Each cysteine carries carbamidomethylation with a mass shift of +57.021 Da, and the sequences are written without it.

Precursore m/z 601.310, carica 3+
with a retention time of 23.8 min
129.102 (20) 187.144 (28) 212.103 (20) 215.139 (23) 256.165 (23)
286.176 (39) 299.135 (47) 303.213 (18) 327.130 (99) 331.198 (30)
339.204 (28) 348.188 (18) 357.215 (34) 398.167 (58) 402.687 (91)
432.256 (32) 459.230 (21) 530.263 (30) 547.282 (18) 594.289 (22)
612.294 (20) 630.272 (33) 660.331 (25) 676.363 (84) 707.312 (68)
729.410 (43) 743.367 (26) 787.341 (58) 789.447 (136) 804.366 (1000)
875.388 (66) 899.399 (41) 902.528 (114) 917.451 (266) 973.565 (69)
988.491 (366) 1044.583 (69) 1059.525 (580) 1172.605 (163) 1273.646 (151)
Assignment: ESGAAITIAALPCDEKR - secure
Mods: only the fixed ones
Elemental formula: C75H128N22O27S
Calculated mass: 1800.9040 Da
Cleavages seen: 10 of 16
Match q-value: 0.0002
Protein: glucose-1-phosphate adenylyltransferase (PPAR00522_LOCUS19356, A0A7S0VIV1)
Stretches of unproven order: E1-I6, K16-R17
Ion assignments: y6 = 804.37, y9 = 1059.53, y8 = 988.49, y7 = 917.45, y10 = 1172.61, y11 = 1273.65, b4-H2O = 327.13, y6^2 = 402.69, y5 = 707.31, b5-H2O = 398.17, y6-NH3 = 787.34, int AIT = 286.18, int AAIT = 357.22, y3 = 432.26, y9^2 = 530.26, int IT-CO = 187.14, int IT = 215.14, int AAI = 256.17, y7^2 = 459.23, b7-H2O = 612.29, y2 = 303.21, y4 = 547.28

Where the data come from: The biological source of the sample is Polytomella sp. SAG 198.80. Sample conditions: strain: SAG 198.80; material: cells; medium: HBP medium with butyrate (1 gC/L); time: exponential growth phase. Peptides were produced with trypsin as the protease. The data come from Q Exactive HF.